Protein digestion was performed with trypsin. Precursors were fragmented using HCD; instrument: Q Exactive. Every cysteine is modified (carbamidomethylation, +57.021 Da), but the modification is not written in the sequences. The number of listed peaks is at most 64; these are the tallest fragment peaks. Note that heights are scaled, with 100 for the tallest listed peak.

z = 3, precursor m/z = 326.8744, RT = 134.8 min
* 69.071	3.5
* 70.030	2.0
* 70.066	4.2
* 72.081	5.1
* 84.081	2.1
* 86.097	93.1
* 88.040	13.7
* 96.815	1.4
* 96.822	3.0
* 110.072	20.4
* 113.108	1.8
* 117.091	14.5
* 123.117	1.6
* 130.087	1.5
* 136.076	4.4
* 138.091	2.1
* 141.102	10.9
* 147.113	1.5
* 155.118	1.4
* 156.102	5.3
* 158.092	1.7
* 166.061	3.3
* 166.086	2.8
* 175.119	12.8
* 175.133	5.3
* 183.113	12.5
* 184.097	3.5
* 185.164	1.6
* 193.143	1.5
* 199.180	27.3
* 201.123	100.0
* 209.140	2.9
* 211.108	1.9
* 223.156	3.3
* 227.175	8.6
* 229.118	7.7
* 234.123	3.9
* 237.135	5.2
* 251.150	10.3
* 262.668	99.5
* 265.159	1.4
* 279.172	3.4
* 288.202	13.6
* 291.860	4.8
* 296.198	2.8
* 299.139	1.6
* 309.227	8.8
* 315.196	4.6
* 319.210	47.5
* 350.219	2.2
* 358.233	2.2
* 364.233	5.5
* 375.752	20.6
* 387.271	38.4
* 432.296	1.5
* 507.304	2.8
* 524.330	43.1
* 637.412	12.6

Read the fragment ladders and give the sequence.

The precursor at m/z 326.8744 with charge 3+ has a neutral mass of 977.601 Da.

y ions: C-terminus first, starting mass water plus a proton (19.018):
y1 175.119: +156.101 = R
y2 288.202: +113.083 = L/I
y3 387.271: +99.069 = V
y4 524.330: +137.059 = H
y5 637.412: +113.082 = L/I
Taking the last y ion from MH+ leaves 341.20 = a gap, not read here

That gives (341.20 Da)LHVLR; these steps do not settle the rest. I and L are not distinguished.

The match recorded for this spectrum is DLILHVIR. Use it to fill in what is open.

- DLI: calculated 341.195, observed 341.20
The whole peptide comes to 977.602 Da, against 977.601 measured.

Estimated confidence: very strong
What each peak is:
imm. V 72.081
imm. L/I 86.097
a1 88.040
imm. H 110.072
y1-NH3 158.092
y1 175.119
internal LI-CO 199.180
a2 201.123
internal HV-CO 209.140
b2-H2O 211.108
internal LH-CO 223.156
internal LI 227.175
b2 229.118
internal HV 237.135
internal LH 251.150
y4(2+) 262.668
y2 288.202
y5(2+) 319.210
internal LHV 350.219
internal ILH 364.233
y6(2+) 375.752
y3 387.271
y7(2+) 432.296
y4-NH3 507.304
y4 524.330
y5 637.412